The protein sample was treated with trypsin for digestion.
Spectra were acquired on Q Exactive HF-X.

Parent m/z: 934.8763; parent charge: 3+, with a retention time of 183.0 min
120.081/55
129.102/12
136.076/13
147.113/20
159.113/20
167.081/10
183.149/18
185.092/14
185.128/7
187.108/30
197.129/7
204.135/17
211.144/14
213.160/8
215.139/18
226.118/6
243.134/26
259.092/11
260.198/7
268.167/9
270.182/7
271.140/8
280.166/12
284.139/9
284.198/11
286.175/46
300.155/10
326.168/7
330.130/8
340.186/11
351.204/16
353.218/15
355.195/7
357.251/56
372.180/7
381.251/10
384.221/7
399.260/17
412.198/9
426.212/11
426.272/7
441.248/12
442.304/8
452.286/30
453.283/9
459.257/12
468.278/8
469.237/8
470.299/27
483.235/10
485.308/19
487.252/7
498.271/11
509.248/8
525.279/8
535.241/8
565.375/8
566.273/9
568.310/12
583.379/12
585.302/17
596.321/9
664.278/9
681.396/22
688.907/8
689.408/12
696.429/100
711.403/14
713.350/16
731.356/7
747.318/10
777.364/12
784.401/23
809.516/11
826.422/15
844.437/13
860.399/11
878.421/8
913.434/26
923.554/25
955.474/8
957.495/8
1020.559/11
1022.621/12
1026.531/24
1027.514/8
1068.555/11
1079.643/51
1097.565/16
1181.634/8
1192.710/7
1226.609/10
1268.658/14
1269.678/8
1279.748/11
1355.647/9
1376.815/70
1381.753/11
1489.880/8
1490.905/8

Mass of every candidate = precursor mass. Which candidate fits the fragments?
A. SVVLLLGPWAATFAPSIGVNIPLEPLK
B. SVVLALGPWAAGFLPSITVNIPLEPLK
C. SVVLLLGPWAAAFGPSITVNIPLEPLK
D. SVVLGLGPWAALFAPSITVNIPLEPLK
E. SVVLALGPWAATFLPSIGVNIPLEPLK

Option E: SVVLALGPWAATFLPSIGVNIPLEPLK. Ion matches (b and y): 15 for A, 13 for B, 10 for C, 10 for D and 18 for E.

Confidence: very strong, 99%
Interpreted peaks: 147.113 [y1]; 260.198 [y2]; 357.251 [y3]; 696.429 [y6]; 809.516 [y7]; 923.554 [y8]; 1022.621 [y9]; 1079.643 [y10]; 1192.710 [y11]; 1279.748 [y12]; 1376.815 [y13]; 688.907 [y13^2+]; 1489.880 [y14]; 187.108 [b2]; 286.175 [b3]; 399.260 [b4]; 470.299 [b5]; 583.379 [b6]; 129.102 [y1-18]; 468.278 [y4-18]; 453.283 [y8-18^2+]; 268.167 [b3-18]; 381.251 [b4-18]; 452.286 [b5-18]; 565.375 [b6-18]; 159.113 [a2]; 442.304 [a5]; 167.081 [PS-18 internal]; 183.149 [LP-28 internal]; 185.092 [PS internal]; 185.128 [LA internal]; 211.144 [LP internal]; 213.160 [VL internal]; 215.139 [LE-28 internal]; 243.134 [LE internal]; 270.182 [IGV internal]; 271.140 [GVN internal]; 284.139 [PW internal]; 284.198 [VLA internal]; 340.186 [PLE internal]; 355.195 [PSIG internal]; 384.221 [IGVN internal]; 412.198 [GPWA internal]; 426.212 [PWAA internal]; 459.257 [TFLP internal]; 568.310 [PSIGVN internal]; 120.081 [imm(F)]; 689.408 [y13^2+ iso1]